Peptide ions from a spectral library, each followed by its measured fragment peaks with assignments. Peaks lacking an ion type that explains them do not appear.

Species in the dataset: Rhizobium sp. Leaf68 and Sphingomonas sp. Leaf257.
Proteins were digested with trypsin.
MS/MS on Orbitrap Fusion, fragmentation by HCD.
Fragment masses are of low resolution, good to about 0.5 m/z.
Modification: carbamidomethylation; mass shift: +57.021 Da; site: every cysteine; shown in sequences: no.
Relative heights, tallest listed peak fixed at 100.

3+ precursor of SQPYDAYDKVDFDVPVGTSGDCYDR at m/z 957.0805
120.08 6 immonium F
175.06 10 y1
199.05 9 b2-17
216.09 54 b2
313.21 5 b3
613.66 100 y11^2
663.33 11 y12^2
728.28 5 y5
785.24 18 y6
786.31 8 y6 M+1
854.33 4 y7-18
872.25 22 y7
873.23 9 y7 M+1
973.44 9 y8
1030.37 49 y9
1031.33 20 y9 M+1
1129.42 4 y10
1226.46 6 y11
Posterior probability: 99%

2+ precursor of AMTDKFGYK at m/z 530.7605
129.08 18 y1-18
136.12 8 immonium Y
147.07 22 y1
175.07 98 a2
203.12 31 b2
310.22 7 y2
367.17 14 y3
368.21 4 y3 M+1
401.15 4 b4-18
420.71 15 y7-18^2
429.85 48 y7^2
486.26 14 y8-18^2
495.35 39 y8^2
514.34 24 y4
515.22 7 y4 M+1
521.85 29 p-18^2
642.42 25 y5
643.33 7 y5 M+1
694.27 7 b6
757.42 27 y6
758.43 7 y6 M+1
840.46 9 y7-18
858.48 100 y7
859.48 24 y7 M+1
914.38 4 b8
971.45 5 y8-18
989.47 5 y8
Posterior probability: 99%

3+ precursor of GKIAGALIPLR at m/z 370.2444
175.09 45 y1
186.11 7 b2
193.20 18 y3^2
281.19 5 b3-18
288.26 14 y2
299.21 6 b3
368.24 13 y3-17
385.30 100 y3
386.21 20 y3 M+1
427.25 5 b5
498.32 36 y4 or b6
611.49 20 y5 or b7
Posterior probability: 99%